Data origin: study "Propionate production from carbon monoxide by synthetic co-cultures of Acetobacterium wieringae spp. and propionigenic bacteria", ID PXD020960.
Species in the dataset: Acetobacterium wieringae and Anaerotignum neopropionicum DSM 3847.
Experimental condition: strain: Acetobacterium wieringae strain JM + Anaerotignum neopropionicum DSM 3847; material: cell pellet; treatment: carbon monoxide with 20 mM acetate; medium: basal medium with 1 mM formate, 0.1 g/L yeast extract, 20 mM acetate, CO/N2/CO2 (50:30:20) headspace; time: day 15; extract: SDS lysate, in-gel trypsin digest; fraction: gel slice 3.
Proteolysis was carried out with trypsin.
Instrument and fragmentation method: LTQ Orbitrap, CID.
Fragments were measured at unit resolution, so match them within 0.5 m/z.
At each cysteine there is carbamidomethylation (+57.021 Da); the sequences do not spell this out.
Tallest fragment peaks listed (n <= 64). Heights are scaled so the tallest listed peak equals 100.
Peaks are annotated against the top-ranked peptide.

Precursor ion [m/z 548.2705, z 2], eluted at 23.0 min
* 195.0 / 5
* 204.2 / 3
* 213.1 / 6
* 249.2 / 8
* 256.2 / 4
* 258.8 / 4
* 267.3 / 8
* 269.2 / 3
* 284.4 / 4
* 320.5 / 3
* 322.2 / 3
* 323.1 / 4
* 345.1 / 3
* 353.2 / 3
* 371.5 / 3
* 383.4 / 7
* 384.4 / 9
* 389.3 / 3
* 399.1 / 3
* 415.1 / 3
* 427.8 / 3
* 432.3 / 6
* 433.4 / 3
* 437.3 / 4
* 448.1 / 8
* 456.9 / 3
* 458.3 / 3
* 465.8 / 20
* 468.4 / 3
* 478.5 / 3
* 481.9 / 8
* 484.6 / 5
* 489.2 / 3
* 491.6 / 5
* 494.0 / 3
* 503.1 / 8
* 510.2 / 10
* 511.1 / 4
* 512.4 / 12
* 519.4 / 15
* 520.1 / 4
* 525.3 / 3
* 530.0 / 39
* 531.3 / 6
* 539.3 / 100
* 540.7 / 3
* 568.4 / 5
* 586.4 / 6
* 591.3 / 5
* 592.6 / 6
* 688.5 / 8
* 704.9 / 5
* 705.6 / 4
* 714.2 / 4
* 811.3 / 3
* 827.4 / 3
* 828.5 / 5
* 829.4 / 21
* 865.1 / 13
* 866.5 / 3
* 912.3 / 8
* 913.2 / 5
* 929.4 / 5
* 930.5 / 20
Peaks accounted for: y2 +TF at 267.3, y4 +DQ at 510.2, b2 +VI at 213.1, b5 +ASS at 458.3, b6 +Q at 586.4, b8 +DQ at 829.4, b9 +T at 930.5, b4-H2O at 353.2, b8-H2O at 811.3, a3 at 256.2, parent-H2O++ at 539.3, y4 isotope at 511.1
Rank 1: VIASSQDQTF - 99%
PTMs: none; Chemical formula: C47H74N12O18; Taxon: Acetobacterium wieringae; Cleavage: one end was not made by the enzyme